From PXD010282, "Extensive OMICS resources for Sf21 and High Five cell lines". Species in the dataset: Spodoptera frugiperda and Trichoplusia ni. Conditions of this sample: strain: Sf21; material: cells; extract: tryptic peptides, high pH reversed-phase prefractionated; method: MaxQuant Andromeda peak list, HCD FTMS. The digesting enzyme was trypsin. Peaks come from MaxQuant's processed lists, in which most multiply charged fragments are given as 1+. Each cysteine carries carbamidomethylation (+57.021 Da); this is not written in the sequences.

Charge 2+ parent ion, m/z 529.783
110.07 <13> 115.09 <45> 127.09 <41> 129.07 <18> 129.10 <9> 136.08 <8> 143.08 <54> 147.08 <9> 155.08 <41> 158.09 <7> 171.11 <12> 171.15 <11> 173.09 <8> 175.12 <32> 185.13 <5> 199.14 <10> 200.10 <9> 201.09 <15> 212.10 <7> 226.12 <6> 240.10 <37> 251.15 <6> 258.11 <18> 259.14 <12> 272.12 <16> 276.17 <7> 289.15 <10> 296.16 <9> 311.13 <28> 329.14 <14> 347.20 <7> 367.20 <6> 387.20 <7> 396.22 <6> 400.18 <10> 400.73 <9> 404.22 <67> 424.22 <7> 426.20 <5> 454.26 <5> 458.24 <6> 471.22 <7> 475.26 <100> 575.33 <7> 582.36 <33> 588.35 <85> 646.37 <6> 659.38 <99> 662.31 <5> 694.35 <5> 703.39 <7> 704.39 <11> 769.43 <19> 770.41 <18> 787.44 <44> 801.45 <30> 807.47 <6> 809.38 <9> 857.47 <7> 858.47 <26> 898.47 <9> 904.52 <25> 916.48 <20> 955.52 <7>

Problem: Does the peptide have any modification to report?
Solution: No.

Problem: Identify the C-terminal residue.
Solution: Arginine, i.e. R.

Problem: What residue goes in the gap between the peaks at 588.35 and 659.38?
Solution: A gap of 71.03 fits alanine (A), residue mass 71.04.

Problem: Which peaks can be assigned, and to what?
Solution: y1 +R at 175.12, y2 +T at 276.17, y3 +A at 347.20, y4 +G at 404.22, y5 +A at 475.26, y6 +L at 588.35, y7 +A at 659.38, y8 +Q at 787.44, y9 +E at 916.48, b2 +AA at 143.08, b3 +E at 272.12, b4 +Q at 400.18, b5 +A at 471.22, y1-NH3 at 158.09, y2-NH3 at 259.14, y4-NH3 at 387.20, y5-NH3 at 458.24, y8-H2O at 769.43, y8-NH3 at 770.41, y9-H2O at 898.47, b8-H2O at 694.35, a2 at 115.09, internal AG at 129.07, internal AT-H2O at 155.08, internal AT at 173.09, internal AL at 185.13, internal QA at 200.10, internal AE at 201.09, internal EQ-H2O at 240.10, internal EQ at 258.11, internal AEQ-H2O at 311.13, internal AEQ at 329.14

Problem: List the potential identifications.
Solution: AAEQALAGATR
Match confidence: 99%